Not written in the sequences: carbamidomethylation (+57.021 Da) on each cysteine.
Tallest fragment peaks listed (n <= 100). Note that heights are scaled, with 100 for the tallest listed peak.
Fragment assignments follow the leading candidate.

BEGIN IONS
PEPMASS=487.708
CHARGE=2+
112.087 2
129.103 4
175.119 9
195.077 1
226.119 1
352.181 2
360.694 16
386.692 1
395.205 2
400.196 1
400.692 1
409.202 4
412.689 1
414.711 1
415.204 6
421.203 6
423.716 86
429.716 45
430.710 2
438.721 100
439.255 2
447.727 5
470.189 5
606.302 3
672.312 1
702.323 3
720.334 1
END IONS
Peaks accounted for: none made
Ranking: unassigned
Neutral mass: 973.401 Da

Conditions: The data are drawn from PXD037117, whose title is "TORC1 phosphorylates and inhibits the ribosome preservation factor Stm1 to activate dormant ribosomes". Species listed for the study: Saccharomyces cerevisiae and Homo sapiens. Sample conditions: extract: phosphopeptides (Fe(III)-IMAC enrichment). The mass spectrometer used for acquisition was Orbitrap Fusion Lumos.